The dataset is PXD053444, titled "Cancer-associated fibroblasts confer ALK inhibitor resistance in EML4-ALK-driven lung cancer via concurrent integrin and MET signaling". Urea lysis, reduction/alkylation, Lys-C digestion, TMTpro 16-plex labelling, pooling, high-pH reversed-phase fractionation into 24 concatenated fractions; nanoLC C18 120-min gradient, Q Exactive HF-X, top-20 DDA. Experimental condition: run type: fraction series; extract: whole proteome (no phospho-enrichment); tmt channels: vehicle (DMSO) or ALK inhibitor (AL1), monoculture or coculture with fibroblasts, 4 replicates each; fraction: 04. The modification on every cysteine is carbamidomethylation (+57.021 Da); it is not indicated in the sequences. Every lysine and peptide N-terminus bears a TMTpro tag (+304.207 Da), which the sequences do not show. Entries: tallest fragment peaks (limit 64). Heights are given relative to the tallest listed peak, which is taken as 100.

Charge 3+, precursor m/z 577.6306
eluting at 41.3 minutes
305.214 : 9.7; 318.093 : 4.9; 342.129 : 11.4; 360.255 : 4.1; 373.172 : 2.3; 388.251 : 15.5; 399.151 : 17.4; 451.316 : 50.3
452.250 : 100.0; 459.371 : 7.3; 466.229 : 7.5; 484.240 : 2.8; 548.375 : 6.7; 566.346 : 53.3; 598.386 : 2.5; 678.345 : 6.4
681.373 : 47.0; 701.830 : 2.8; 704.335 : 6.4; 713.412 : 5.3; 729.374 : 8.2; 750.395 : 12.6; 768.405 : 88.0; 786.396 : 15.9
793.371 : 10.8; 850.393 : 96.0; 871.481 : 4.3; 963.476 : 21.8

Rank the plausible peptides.
M[+15.9949]PEDGLSDDK - secure

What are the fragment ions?
452.250 b1, 850.393 b5, 768.405 y4, 566.346 y2, 451.316 y1, 681.373 y3, 963.476 b6, 399.151 int. PEDG, 786.396 b5-CH4SO, 750.395 y4-H2O, 342.129 int. PED, 793.371 b4, 305.214 tag ion, 729.374 b4-CH4SO, 678.345 b3, 318.093 int. SDD, 373.172 int. DGLS

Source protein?
Caldesmon (CALD1, Q05682), residues 622 to 631.

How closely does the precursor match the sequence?
Expected m/z 577.6303; deviation +0.6 ppm.

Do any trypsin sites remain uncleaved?
No missed sites.

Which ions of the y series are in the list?
y1, y2, y3 and y4.